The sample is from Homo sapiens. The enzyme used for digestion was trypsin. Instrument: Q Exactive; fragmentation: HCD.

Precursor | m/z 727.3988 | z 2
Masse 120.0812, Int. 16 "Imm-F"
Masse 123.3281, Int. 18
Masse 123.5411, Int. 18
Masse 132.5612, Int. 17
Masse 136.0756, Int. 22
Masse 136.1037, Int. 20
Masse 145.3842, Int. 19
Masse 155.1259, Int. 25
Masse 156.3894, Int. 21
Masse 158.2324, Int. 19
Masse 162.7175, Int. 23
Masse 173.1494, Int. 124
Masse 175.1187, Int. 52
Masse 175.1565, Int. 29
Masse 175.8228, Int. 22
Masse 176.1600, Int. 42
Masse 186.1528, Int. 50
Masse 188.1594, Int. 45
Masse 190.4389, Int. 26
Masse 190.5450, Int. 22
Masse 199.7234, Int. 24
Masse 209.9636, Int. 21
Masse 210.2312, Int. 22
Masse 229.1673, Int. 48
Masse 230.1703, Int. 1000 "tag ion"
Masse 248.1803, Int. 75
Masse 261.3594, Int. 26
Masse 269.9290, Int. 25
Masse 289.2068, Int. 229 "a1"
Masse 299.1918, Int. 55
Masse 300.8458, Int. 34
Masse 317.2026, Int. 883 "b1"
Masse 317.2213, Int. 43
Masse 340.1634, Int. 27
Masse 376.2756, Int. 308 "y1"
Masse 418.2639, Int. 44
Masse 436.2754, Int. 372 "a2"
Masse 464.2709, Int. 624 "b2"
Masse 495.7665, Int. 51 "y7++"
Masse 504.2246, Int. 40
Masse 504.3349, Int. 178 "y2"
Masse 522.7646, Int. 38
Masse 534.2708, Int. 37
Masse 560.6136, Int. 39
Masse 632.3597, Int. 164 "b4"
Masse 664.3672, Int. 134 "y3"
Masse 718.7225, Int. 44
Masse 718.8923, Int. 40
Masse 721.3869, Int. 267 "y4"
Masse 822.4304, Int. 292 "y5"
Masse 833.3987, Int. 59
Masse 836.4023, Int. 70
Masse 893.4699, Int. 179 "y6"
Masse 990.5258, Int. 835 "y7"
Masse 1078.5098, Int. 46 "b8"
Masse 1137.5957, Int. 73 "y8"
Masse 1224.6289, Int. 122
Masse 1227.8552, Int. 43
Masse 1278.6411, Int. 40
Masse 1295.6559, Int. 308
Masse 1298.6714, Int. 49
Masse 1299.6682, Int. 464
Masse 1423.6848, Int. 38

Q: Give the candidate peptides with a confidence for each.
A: [TMT6plex]-SFPATGC[Carbamidomethyl]QK[TMT6plex] (confidence 99%)

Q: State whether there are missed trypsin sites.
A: None were missed.

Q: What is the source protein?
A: Small ribosomal subunit protein eS6 (RPS6, P62753), residues 6 to 14.

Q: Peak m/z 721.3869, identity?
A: The peak at m/z 721.3869 comes from y4, that is, the last 4 residues (GCQK), charge 1+.

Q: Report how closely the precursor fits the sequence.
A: The theoretical value, m/z 727.3973, yields a relative error of +2.0 ppm.